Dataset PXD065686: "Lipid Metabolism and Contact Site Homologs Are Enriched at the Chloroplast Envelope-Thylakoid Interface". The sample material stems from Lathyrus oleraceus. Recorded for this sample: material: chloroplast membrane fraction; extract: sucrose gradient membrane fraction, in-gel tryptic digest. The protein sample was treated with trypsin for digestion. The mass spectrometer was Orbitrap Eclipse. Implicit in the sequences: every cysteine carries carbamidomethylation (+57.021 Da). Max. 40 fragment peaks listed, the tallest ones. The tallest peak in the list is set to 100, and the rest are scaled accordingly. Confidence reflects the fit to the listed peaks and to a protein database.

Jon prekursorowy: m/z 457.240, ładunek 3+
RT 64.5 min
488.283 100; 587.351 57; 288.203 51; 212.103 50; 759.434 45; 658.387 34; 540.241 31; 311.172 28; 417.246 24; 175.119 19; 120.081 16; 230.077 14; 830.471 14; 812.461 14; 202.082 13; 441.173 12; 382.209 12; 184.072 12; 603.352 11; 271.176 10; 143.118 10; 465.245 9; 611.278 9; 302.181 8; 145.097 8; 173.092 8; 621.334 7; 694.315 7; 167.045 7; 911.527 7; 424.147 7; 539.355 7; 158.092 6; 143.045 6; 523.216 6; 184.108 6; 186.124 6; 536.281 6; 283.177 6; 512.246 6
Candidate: NDPNVATAVAELR
Confidence: confident, 99%
Next best: none in contention
PTMs: none
Elemental formula: C57H96N18O21
Monoisotopic mass: 1368.6997 Da
Matched intensity: 84%
Cleavages seen: 10 of 12
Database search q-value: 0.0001
Protein: Photosystem II repair protein PSB27-H1, chloroplastic (KIW84_070972, A0A9D4VHL1)
Observed mass: 1368.698 Da
Fragment ions:
488.283 100 (y4+); 587.351 57 (y5+); 288.203 51 (y2+); 212.103 50 (int PN); 759.434 45 (y7+); 658.387 34 (y6+); 540.241 31 (b5+); 311.172 28 (int PNV); 417.246 24 (y3+); 175.119 19 (y1+); 120.081 16 (unassigned); 230.077 14 (b2+); 830.471 14 (y8+); 812.461 14 (y8-H2O+); 202.082 13 (a2+); 441.173 12 (b4+); 382.209 12 (int PNVA); 184.072 12 (unassigned); 603.352 11 (unassigned); 271.176 10 (y2-NH3+); 143.118 10 (unassigned); 465.245 9 (unassigned); 611.278 9 (b6+); 302.181 8 (unassigned); 145.097 8 (int AT-CO); 173.092 8 (int AT); 621.334 7 (unassigned); 694.315 7 (b7-H2O+); 167.045 7 (unassigned); 911.527 7 (y9-H2O+); 424.147 7 (b4-NH3+); 539.355 7 (unassigned); 158.092 6 (y1-NH3+); 143.045 6 (unassigned); 523.216 6 (b5-NH3+); 184.108 6 (int PN-CO); 186.124 6 (unassigned); 536.281 6 (unassigned); 283.177 6 (unassigned); 512.246 6 (a5+)